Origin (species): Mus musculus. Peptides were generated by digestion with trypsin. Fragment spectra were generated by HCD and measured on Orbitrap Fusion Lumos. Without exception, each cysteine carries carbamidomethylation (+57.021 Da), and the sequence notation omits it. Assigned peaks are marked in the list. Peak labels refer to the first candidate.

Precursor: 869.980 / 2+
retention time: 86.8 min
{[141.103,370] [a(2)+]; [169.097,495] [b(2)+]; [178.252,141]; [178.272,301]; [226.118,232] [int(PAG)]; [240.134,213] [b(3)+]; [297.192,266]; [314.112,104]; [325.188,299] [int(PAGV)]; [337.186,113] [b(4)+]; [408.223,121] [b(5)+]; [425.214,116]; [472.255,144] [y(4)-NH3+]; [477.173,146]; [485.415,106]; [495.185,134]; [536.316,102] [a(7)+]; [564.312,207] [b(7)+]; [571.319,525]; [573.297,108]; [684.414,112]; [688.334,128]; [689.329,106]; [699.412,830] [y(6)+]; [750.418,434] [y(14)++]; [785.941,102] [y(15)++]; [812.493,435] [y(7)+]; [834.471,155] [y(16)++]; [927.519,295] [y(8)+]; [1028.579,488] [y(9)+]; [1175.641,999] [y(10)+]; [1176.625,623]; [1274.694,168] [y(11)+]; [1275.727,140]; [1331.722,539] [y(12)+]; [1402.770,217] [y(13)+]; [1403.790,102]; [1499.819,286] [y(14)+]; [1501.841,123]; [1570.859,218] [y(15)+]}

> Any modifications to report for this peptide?
None.

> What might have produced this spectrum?
APAPAGVFTDIPISNIR
Confidence: high, 99%

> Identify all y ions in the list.
y6, y7, y8, y9, y10, y11, y12, y13, y14, y15 and y16.

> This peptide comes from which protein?
Dihydrolipoyllysine-residue acetyltransferase component of pyruvate dehydrogenase complex, mitochondrial (Dlat, Q8BMF4), residues 408 to 424.

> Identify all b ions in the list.
b2, b3, b4, b5 and b7.

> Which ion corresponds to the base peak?
Peak at m/z 1175.641, assigned y(10)+: the last 10 residues (FTDIPISNIR), charge 1+.